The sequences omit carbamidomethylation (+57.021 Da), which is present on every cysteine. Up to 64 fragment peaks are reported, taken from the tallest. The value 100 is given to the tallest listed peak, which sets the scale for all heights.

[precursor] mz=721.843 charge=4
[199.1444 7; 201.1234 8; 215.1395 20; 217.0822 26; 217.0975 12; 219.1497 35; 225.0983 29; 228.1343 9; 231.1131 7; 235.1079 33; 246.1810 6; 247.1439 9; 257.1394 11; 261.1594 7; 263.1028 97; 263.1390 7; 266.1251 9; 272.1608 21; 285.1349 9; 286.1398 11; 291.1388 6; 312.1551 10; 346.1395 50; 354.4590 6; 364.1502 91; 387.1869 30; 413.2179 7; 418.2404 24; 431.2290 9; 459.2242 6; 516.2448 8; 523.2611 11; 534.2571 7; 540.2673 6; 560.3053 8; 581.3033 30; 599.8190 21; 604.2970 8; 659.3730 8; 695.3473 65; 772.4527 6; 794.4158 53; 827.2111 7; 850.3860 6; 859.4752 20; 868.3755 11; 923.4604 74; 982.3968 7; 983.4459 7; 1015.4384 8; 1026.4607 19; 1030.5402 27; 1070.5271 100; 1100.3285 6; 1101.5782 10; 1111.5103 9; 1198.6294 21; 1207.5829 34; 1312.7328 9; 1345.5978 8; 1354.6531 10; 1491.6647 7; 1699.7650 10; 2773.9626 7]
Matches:
  SVFDTIGISHQCGQFHFEVNYGSVR, probability 95%
Modifications: only the fixed ones | Formula: C128H186N36O39S | Intensity explained: 50% | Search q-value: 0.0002
Fragment matches: 1070.5271 -> y9, 364.1502 -> internal FDT, 923.4604 -> y8, 695.3473 -> y6, 794.4158 -> y7, 346.1395 -> internal FDT-H2O, 1207.5829 -> y10, 387.1869 -> internal DTIG, 581.3033 -> y5, 418.2404 -> y4, 272.1608 -> internal TIG, 1026.4607 -> y17 2+, 1354.6531 -> y11, 1699.7650 -> y14, 1111.5103 -> y19 2+, 604.2970 -> y10 2+, 850.3860 -> y14 2+

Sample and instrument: Enzyme used for proteolysis: trypsin. The peptides were measured on Q Exactive.